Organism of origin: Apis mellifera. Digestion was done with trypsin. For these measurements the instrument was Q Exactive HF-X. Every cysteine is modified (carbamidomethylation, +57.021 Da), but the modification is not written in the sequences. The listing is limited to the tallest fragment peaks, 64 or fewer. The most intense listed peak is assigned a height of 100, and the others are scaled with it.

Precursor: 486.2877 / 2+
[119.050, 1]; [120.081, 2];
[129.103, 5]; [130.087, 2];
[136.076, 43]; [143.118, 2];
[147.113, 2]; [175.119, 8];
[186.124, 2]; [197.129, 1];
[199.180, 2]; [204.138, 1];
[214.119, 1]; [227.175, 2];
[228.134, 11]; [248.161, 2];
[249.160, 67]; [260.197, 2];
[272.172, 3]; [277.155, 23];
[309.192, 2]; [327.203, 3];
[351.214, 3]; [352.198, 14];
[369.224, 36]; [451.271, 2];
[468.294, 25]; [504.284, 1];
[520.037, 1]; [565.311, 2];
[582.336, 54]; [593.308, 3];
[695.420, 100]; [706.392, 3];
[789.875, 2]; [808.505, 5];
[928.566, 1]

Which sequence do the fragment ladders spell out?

From precursor m/z 486.2877 and charge 2+, the neutral mass comes to 970.561 Da.

y ladder, starting at 19.018 for water plus a proton, read from the C-terminus:
y1 175.119: +156.101 = R
y2 272.172: +97.053 = P
y3 369.224: +97.052 = P
y4 468.294: +99.070 = V
y5 582.336: +114.042 = N
y6 695.420: +113.084 = L/I
y7 808.505: +113.085 = L/I
Last y -> MH+ (whole peptide): 163.06 = Y

Reading the b ions from the N-terminus, with a proton (1.007) as the start:
b2 277.155: +276.148 = a gap (could be L/I + Y, in either order)
b4 504.284: +227.129 = a gap (could be A + R, or L/I + N, or Q + V, in either order)

Match: YIINVPPR, calculated mass 970.560 Da. The ladders do not distinguish L from I.

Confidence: secure, 99%
Identified fragments: imm Y 136.076, y1+ 175.119, internal NV-CO 186.124, internal VP 197.129, internal II-CO 199.180, internal NV 214.119, internal II 227.175, internal IN 228.134, a2+ 249.160, y2+ 272.172, b2+ 277.155, internal INV 327.203, y3-H2O+ 351.214, y3-NH3+ 352.198, y3+ 369.224, y4-NH3+ 451.271, y4+ 468.294, b4+ 504.284, y5-NH3+ 565.311, y5+ 582.336, y6+ 695.420, y7+ 808.505